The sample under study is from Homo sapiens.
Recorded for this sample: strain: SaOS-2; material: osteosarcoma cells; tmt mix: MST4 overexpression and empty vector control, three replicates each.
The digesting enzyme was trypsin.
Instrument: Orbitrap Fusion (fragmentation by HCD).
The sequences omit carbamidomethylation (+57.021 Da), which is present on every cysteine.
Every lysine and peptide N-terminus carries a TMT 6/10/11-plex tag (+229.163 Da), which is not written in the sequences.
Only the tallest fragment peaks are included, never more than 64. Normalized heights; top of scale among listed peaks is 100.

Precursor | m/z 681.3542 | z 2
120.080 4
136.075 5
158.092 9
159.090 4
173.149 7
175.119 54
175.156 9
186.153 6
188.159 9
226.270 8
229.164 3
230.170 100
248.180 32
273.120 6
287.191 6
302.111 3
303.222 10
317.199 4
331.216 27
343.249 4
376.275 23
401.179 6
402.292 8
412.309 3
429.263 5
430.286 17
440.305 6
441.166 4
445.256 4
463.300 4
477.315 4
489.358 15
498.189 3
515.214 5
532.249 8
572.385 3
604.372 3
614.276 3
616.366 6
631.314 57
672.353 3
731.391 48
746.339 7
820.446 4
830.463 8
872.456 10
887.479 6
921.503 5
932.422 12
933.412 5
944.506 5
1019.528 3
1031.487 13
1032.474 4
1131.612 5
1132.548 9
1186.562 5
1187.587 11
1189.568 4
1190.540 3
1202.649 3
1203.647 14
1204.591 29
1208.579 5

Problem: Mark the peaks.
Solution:
175.119,y1
532.249,y5
631.314,y6
746.339,y7
932.422,y8
1031.487,y9
331.216,b1
430.286,b2
616.366,b3
731.391,b4
830.463,b5
887.479,b6
944.506,b7
1187.587,b9
158.092,y1-NH3
273.120,y2-NH3
401.179,y3-NH3
515.214,y5-NH3
303.222,a1
402.292,a2
672.353,prec-H2O 2+
302.111,int(WD)
159.090,imm. W
230.170,cleaved tag

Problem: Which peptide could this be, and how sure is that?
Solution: TVWDVGGQDR
Confidence in the match: 0.99
Other possibilities: none

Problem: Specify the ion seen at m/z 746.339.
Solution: m/z: 746.339 | Ion: y7 | Description: the last 7 residues (DVGGQDR), charge 1+

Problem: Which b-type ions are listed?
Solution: b1, b2, b3, b4, b5, b6, b7 and b9.